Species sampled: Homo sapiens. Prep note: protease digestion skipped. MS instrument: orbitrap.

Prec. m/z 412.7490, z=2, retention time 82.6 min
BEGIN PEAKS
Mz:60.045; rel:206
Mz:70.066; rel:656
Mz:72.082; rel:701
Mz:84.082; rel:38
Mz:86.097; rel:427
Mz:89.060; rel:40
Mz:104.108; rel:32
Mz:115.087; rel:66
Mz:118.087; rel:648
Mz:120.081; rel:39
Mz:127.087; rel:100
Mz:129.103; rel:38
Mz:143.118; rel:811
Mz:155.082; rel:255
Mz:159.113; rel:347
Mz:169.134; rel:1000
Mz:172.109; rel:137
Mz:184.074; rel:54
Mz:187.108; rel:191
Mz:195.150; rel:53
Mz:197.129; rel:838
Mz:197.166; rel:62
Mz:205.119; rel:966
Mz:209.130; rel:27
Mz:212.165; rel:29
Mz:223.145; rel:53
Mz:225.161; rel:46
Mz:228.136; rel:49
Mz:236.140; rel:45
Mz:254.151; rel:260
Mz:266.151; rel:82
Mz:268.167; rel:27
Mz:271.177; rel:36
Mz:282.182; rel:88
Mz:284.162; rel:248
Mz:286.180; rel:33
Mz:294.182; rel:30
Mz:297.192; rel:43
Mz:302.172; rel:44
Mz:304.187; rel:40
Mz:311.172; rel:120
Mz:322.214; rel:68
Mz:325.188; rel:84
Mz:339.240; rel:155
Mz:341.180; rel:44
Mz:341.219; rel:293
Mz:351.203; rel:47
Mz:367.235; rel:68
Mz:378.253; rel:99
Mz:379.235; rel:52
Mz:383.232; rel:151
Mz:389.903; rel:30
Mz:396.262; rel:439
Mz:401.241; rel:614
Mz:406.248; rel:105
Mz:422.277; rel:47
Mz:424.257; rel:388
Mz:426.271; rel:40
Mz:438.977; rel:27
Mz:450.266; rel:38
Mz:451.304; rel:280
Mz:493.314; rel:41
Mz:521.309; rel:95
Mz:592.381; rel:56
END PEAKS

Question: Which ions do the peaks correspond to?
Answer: 118.087 = y1 | 205.119 = y2 | 304.187 = y3 | 401.241 = y4 | 228.136 = b3 | 325.188 = b4 | 424.257 = b5 | 521.309 = b6 | 187.108 = y2-H2O | 286.180 = y3-H2O | 383.232 = y4-H2O | 406.248 = b5-H2O | 143.118 = a2 | 297.192 = a4 | 396.262 = a5 | 493.314 = a6 | 127.087 = internal GP-CO | 155.082 = internal GP | 169.134 = internal PV-CO | 197.129 = internal PV | 254.151 = internal GPV | 266.151 = internal PVS-H2O | 268.167 = internal LGP | 284.162 = internal PVS | 294.182 = internal PVP | 351.203 = internal GPVP | 367.235 = internal LGPV | 60.045 = Imm-S | 70.066 = Imm-P | 72.082 = Imm-V | 86.097 = Imm-L/I

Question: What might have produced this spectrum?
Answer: GLGPVPVSV (0.99)

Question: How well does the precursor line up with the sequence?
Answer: The calculated m/z is 412.7475, so the error is +3.7 ppm.

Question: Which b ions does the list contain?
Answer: b3, b4, b5 and b6.

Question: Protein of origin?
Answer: Plexin-A2 (PLXNA2, O75051), residues 1014 to 1022.